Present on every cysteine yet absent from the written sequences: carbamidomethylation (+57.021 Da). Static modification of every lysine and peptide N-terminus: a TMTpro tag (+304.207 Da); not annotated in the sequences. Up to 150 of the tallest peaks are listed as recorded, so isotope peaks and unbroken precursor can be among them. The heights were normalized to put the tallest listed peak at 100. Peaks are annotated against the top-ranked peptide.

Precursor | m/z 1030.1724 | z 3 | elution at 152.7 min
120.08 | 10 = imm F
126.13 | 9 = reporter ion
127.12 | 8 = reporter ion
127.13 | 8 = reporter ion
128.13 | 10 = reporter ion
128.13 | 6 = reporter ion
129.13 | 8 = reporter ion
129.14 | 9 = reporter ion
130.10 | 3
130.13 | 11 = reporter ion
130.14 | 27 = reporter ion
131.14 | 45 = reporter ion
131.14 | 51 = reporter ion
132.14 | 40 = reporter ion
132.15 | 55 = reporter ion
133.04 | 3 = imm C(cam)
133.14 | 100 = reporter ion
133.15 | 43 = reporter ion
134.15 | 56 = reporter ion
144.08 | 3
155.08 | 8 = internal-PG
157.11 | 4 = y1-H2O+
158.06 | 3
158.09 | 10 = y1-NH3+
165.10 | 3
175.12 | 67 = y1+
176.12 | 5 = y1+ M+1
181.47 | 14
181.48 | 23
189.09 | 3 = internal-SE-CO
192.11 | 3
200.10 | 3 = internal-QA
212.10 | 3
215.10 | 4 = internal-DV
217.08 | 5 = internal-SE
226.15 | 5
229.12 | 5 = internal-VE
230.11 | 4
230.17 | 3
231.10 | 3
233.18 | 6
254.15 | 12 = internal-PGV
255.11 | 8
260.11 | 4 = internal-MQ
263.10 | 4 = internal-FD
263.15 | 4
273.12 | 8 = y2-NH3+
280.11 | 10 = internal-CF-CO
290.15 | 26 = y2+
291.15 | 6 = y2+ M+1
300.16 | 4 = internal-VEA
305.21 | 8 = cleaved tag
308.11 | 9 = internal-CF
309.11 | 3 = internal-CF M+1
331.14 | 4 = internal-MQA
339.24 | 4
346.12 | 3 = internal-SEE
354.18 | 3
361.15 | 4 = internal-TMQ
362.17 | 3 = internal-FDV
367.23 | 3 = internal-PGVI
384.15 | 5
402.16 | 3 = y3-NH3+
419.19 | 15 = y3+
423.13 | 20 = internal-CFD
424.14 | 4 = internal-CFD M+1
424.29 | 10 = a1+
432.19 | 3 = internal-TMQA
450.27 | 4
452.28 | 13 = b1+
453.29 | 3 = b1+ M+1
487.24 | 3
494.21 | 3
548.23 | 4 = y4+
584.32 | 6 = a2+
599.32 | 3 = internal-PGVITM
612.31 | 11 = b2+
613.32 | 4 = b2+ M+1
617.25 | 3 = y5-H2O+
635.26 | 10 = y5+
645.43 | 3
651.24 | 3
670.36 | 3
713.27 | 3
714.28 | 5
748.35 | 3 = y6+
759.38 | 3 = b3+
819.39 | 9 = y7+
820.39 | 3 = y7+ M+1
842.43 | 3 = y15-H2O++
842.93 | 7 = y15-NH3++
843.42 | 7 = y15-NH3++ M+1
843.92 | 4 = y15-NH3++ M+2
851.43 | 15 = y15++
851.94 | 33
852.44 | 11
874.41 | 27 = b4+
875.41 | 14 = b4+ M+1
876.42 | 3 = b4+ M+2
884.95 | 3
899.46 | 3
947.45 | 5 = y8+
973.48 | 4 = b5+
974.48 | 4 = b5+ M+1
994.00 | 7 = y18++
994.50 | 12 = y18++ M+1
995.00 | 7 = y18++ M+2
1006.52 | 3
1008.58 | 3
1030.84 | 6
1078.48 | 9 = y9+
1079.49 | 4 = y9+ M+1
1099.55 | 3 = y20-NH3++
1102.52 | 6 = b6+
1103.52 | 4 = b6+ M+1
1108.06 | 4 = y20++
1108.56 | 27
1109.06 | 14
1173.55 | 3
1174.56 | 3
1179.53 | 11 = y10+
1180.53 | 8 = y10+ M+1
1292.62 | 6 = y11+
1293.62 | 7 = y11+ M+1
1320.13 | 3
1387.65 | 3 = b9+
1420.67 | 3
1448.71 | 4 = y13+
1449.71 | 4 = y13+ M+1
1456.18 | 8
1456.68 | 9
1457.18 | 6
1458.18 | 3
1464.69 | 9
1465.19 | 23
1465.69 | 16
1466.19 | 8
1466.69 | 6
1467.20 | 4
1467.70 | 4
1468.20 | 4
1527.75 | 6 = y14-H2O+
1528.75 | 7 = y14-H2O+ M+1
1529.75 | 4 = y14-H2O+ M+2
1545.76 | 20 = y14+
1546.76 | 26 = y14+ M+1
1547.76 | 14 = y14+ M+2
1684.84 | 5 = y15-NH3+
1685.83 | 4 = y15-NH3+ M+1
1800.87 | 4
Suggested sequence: FCFDVEAVDRPGVITMQALSEEDR (near certain)
Modifications: only the fixed ones
Chemical formula: C127[13C]7H211N33[15N]2O44S2
Monoisotopic mass: 3087.4966 Da
Intensity explained: 77%
Backbone bonds with an ion: 20 of 23
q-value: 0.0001
Neutral mass: 3087.495 Da
Order not shown by the fragments: A7-D9, G12-V13

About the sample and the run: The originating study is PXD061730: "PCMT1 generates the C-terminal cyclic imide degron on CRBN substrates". Organisms in this study: Homo sapiens and Mus musculus. The sample: run type: fraction series; material: hippocampus; tmt channels: wild type and Crbn knockout mice (4 each); fraction: 7. The proteins had been digested by trypsin. These are HCD spectra acquired on Orbitrap Eclipse.